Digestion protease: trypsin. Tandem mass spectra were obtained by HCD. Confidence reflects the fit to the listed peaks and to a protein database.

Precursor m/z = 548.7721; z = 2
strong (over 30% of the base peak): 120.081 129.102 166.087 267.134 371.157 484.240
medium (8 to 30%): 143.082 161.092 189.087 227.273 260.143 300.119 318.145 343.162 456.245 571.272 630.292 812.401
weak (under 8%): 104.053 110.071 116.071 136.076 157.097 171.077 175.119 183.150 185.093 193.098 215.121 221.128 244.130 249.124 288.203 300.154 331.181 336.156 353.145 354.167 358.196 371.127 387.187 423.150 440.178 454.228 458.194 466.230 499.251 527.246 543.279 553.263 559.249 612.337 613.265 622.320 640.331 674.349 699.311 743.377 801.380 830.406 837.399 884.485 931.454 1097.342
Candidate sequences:
1. MKPSDAISTF: 0.99
Modified residues: none
Chemical formula: C48H77N11O16S
Calculated monoisotopic mass: 1095.5270 Da
Error: +2.4 ppm
Matched intensity: 55%
Backbone bonds with an ion: 6 of 9
Neutral mass: 1095.530 Da
Peptide ends: one end was not made by the enzyme
Explained peaks:
imm(M) 104.053
imm(F) 120.081
y1 166.087
y2-H2O 249.124
b2 260.143
y2 267.134
internal PSD 300.119
internal DAI 300.154
y3-H2O 336.156
y3 354.167
internal PSDA 371.157
internal SDAI 387.187
b9 2+ 466.230
internal PSDAI 484.240
b5 559.249
internal PSDAIS 571.272
b6-NH3 613.265
b6 630.292
b7 743.377
b8-H2O 812.401
b8 830.406
y8 837.399
b9 931.454